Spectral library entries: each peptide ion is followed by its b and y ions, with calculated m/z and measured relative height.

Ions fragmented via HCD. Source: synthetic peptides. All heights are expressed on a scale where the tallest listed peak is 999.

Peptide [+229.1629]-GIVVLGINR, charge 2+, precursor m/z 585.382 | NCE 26
175.1190=999 <y1>
287.1917=220 <b1>
400.2757=579 <b2>
459.2674=280 <y4>
499.3441=440 <b3>
572.3515=320 <y5>
598.4125=709 <b4>
671.4199=390 <y6>
711.4966=629 <b5>
768.5181=739 <b6>
770.4883=689 <y7>
881.6022=629 <b7>
883.5724=150 <y8>
995.6451=609 <b8>

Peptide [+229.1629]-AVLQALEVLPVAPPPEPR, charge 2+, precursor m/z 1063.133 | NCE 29
175.1190=20 <y1>
272.1717=450 <y2>
301.2073=240 <b1>
400.2757=460 <b2>
498.2671=40 <y4>
513.3598=390 <b3>
595.3198=120 <y5>
641.4184=440 <b4>
692.3726=819 <y6>
712.4555=410 <b5>
763.4097=170 <y7>
825.5396=330 <b6>
862.4781=30 <y8>
954.5822=599 <b7>
959.5309=999 <y9>
1053.6505=799 <b8>
1072.6150=450 <y10>
1166.7346=929 <b9>
1171.6833=340 <y11>
1300.7260=400 <y12>
1362.8558=130 <b11>
1413.8101=350 <y13>
1433.8929=390 <b12>
1484.8472=380 <y14>
1612.9058=330 <y15>
1725.9897=330 <y16>
1825.0582=140 <y17>
1854.0938=40 <b16>

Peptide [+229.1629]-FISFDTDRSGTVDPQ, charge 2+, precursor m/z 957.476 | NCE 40
147.0764=190 <y1>
244.1292=420 <y2>
359.1561=50 <y3>
377.2386=999 <b1>
490.3227=340 <b2>
577.3547=250 <b3>
606.3165=50 <b8++>
616.2937=390 <y6>
724.4232=80 <b4>
728.8671=50 <b11++>
778.4013=40 <b12++>
835.9148=280 <b13++>
839.4501=400 <b5>
859.4268=70 <y8>
940.4977=70 <b6>
974.4537=20 <y9>
1055.5247=130 <b7>
1075.5015=50 <y10>

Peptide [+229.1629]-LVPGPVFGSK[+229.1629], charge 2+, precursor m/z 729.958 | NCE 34
343.2543=609 <b1>
376.2757=80 <y1>
432.2631=30 <y6++>
442.3227=999 <b2>
463.3078=40 <y2>
509.3002=130 <y8++>
520.3292=150 <y3>
539.3754=10 <b3>
558.8344=70 <y9++>
596.3969=40 <b4>
667.3976=160 <y4>
792.5181=10 <b6>
863.5188=100 <y6>
920.5403=70 <y7>
1017.5930=829 <y8>
1116.6615=90 <y9>

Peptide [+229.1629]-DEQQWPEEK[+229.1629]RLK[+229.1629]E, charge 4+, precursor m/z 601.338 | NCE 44
345.1971=689 <b1>
377.9253=210 <y5+++>
387.7554=20 <y4++>
420.9395=90 <y6+++>
474.2397=879 <b2>
496.3046=120 <y8+++>
505.3183=180 <y2>
566.3843=90 <y5++>
602.2983=999 <b3>
618.4024=150 <y3>
630.9056=60 <y6++>
730.3569=569 <b4>
743.9533=340 <y8++>
836.9930=80 <y9++>
916.4362=80 <b5>